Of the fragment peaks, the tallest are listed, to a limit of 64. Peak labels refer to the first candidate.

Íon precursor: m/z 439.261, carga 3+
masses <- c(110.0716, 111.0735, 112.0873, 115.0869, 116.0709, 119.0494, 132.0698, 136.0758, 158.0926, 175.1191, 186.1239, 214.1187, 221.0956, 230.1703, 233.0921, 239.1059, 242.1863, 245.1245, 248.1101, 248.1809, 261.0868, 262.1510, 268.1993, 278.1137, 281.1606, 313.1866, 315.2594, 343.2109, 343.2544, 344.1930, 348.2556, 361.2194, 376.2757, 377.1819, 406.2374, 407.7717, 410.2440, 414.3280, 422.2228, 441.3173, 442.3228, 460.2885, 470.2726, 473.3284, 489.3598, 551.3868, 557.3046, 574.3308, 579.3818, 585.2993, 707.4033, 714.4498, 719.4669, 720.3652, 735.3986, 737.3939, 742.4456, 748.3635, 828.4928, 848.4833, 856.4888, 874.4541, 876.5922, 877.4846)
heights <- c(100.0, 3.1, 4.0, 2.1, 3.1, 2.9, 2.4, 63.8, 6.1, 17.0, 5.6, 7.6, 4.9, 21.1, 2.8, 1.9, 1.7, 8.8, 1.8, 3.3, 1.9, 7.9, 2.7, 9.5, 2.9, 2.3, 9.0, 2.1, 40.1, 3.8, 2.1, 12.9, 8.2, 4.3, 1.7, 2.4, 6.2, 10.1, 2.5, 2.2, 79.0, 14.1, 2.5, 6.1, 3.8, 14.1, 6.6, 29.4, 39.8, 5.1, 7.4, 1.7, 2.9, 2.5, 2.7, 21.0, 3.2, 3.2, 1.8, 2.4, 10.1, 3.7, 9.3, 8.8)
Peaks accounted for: 175.1191: y1 +R, 262.1510: y2 +S, 361.2194: y3 +V, 460.2885: y4 +V, 574.3308: y5 +N, 737.3939: y6 +Y, 874.4541: y7 +H, 343.2544: b1 +[TMT6plex]-L, 442.3228: b2 +V, 579.3818: b3 +H, 742.4456: b4 +Y, 856.4888: b5 +N, 158.0926: y1-NH3, 245.1245: y2-NH3, 343.2109: y3-H2O, 344.1930: y3-NH3, 557.3046: y5-NH3, 720.3652: y6-NH3, 315.2594: a1, 414.3280: a2, 551.3868: a3, 714.4498: a4, 828.4928: a5, 186.1239: internal-NV-CO, 214.1187: internal-NV, 278.1137: internal-YN, 313.1866: internal-NVV, 377.1819: internal-YNV, 110.0716: imm. H, 112.0873: imm. R-NH3, 136.0758: imm. Y, 230.1703: tag ion, 111.0735: imm. H M+1
ID: [TMT6plex]-LVHYNVVSR
How sure: confident, 99%
Other contenders: none
Residues the ladder does not order: none

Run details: Biological source: Staphylococcus aureus. Sample conditions: tmt mix: ticagrelor doses and temperatures (2D thermal proteome profiling). Proteins were proteolysed with trypsin. Spectra from Q Exactive.